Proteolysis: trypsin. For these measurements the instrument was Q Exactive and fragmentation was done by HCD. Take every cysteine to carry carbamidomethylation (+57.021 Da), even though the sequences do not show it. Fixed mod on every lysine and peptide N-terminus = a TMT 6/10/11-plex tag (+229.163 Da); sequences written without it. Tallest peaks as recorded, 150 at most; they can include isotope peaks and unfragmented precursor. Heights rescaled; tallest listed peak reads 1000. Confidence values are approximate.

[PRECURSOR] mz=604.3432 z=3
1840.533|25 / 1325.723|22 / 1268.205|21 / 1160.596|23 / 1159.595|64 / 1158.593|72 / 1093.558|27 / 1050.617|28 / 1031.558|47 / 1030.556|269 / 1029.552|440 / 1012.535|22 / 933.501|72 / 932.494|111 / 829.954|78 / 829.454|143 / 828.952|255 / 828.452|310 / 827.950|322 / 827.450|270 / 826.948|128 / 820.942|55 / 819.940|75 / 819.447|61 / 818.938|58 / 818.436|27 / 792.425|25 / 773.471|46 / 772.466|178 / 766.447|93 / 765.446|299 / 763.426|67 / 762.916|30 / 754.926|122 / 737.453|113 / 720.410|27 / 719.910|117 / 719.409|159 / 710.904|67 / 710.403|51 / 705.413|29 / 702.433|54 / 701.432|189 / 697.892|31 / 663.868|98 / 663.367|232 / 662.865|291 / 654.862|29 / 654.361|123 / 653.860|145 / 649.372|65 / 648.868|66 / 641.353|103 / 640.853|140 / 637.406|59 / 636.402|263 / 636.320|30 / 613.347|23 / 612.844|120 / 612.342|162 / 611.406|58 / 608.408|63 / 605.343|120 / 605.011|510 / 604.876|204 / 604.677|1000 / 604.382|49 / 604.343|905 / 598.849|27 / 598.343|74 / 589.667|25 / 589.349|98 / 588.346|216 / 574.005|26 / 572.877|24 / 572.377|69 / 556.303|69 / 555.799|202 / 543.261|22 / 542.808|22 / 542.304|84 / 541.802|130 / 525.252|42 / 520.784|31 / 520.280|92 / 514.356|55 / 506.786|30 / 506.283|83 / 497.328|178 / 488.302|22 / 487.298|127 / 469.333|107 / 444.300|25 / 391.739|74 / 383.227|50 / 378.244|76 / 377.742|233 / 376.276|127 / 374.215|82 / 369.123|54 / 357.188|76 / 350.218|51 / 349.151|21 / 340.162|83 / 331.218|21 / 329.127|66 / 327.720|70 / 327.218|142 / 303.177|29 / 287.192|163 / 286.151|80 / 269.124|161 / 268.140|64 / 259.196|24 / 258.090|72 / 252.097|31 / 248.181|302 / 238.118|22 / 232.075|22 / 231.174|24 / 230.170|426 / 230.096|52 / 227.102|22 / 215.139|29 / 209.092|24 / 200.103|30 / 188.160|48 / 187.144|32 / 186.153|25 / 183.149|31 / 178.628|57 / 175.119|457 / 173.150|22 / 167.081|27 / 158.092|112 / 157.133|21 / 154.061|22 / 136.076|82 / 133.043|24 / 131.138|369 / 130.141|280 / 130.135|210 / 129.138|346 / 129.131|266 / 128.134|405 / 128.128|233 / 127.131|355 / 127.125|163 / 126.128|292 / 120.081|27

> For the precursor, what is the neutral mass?
Evaluating 3 × (m/z − 1.00728) gives 1810.008 Da.

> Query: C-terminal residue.
Arginine, i.e. R.

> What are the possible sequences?
GPLREPCALTLAQR
Confidence in the match: 99%

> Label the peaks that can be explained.
precursor+++ 13C at 604.677, precursor+++ at 604.343, precursor+++ 13C2 at 605.011, y1+ at 175.119, y9+ at 1029.552, whole tag at 230.170, tag reporter at 128.134, tag reporter at 131.138, tag reporter at 127.131, tag reporter at 129.138, b5-NH3+ at 765.446, tag reporter at 126.128, b10++ at 662.865, tag reporter at 130.141, y9+ 13C at 1030.556, tag reporter at 129.131, b4-NH3+ at 636.402, tag reporter at 128.128, b10++ 13C at 663.367, y5+ at 588.346, tag reporter at 130.135, b8++ at 555.799, y6+ at 701.432, b3+ at 497.328, y7+ at 772.466, b1+ at 287.192, tag reporter at 127.125, b9++ at 612.342, b11++ at 719.409, b10-H2O++ at 653.860, b4++ at 327.218, y4+ at 487.298, b10-H2O++ 13C at 654.361, b12++ at 754.926, precursor+++ 13C3 at 605.343, b9++ 13C at 612.844, b11++ 13C at 719.910, y1-NH3+ at 158.092, y8+ at 932.494, a3+ at 469.333, y5+ 13C at 589.349, b10++ 13C2 at 663.868, b5-NH3+ 13C at 766.447, b7++ at 520.280, y3+ at 374.215, y2-NH3+ at 286.151, y3-NH3+ at 357.188, b5++ at 391.739, precursor-H2O+++ at 598.343, int PC at 258.090, y10+ at 1158.593, y8+ 13C at 933.501, b4++ 13C at 327.720, b8++ 13C at 556.303, b11-H2O++ 13C at 710.904, int PCA at 329.127, y10+ 13C at 1159.595, b4-NH3+ 13C at 637.406, y6+ 13C at 702.433, int PC-CO at 230.096, b11-H2O++ at 710.403, b5-NH3++ at 383.227, y9+ 13C2 at 1031.558, y7+ 13C at 773.471, int LT-CO at 187.144, b7++ 13C at 520.784, int AQ at 200.103, y13++ at 762.916, int LT at 215.139, b10-H2O++ 13C2 at 654.862, y2+ at 303.177, b8-NH3+ at 1093.558, b11++ 13C2 at 720.410, Imm-C(cam) at 133.043, int EP-H2O at 209.092, a1+ at 259.196, whole tag 13C at 231.174, y10+ 13C2 at 1160.596, b9++ 13C2 at 613.347, int EP at 227.102, y4+ 13C at 488.302, int CA at 232.075, int PCALT at 543.261

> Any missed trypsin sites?
1, namely after R4.